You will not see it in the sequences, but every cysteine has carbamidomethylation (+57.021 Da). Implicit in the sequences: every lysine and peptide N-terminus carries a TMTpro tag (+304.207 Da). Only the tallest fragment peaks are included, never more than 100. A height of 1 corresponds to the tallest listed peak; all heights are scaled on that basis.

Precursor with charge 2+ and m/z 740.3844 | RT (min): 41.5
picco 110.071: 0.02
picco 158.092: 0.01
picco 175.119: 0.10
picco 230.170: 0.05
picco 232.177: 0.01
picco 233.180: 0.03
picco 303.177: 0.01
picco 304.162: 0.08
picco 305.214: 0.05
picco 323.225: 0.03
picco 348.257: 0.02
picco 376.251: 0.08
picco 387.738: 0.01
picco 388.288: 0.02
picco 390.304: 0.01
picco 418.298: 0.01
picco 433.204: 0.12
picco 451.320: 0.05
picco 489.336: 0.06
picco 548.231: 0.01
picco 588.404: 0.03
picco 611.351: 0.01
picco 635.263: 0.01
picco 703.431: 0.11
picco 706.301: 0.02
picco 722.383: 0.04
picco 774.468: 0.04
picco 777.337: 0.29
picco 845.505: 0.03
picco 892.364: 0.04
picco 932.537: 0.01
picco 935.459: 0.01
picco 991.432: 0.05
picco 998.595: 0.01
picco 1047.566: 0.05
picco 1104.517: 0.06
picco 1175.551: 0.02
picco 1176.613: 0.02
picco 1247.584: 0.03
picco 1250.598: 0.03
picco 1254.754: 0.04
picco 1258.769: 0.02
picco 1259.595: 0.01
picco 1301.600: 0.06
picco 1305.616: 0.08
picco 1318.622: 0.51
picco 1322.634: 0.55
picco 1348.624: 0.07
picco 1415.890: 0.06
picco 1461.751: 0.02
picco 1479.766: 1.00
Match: AIVDAASDEER, near certain
PTMs: only the fixed ones | Calculated monoisotopic mass: 1478.7537 Da | Precursor mass error: +0.3 ppm | Share of listed intensity explained: 56% | Backbone bonds with an ion: 10 of 10 | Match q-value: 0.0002 | Precursor neutral mass: 1478.754 Da | Residues the ladder does not order: none
Peak assignments: 158.09 y1-NH3+; 175.12 y1+; 304.16 y2+; 305.21 intact tag; 348.26 a1+; 376.25 b1+; 433.20 y3+; 489.34 b2+; 548.23 y4+; 588.40 b3+; 635.26 y5+; 703.43 b4+; 706.30 y6+; 774.47 b5+; 777.34 y7+; 845.51 b6+; 892.36 y8+; 932.54 b7+; 991.43 y9+; 1047.57 b8+; 1104.52 y10+; 1176.61 b9+; 1479.77 p+

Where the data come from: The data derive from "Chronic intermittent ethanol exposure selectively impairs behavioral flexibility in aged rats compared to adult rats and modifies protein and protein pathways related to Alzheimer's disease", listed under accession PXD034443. The biological material was derived from Rattus norvegicus. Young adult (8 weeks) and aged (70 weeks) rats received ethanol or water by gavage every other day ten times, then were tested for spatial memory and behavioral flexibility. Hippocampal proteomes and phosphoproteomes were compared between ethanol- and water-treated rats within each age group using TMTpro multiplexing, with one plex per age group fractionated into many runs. The proteins were cleaved with trypsin. The instrument was Q Exactive HF.